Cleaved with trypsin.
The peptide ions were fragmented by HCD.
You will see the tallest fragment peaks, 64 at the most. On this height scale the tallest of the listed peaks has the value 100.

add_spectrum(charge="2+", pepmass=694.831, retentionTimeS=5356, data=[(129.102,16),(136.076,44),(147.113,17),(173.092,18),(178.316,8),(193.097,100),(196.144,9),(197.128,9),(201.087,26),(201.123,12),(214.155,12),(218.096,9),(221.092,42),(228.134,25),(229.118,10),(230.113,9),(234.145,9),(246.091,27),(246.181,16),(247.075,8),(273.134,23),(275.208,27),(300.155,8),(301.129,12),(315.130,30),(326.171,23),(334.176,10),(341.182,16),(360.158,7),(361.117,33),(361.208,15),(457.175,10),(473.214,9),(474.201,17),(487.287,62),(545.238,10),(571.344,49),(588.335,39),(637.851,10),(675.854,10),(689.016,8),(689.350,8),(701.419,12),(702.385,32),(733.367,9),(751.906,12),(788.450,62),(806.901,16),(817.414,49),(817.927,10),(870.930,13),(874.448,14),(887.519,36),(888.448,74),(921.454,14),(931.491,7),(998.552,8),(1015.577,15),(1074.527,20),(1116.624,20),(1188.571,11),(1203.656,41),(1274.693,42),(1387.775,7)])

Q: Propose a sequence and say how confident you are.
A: AENWADMPIDVK
Estimated confidence: 99%
Not ruled out: none close

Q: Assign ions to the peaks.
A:
mz,ion
147.113,y1
246.181,y2
361.208,y3
571.344,y5
702.385,y6
817.414,y7
888.448,y8
1074.527,y9
1188.571,y10
201.087,b2
315.130,b3
129.102,y1-H2O
173.092,a2
326.171,internal PID
Further peaks fit a co-eluting peptide: GYINMDIASTQVSITPDKK, charge 3, m/z 694.36; its peaks: b2 221.092, y2 275.208, b3 334.176, y4 487.287, y5 588.335, y6 701.419, y7 788.450, y8 887.519, y9 1015.577, y10 1116.624, y11 1203.656, y12 1274.693, y13 1387.775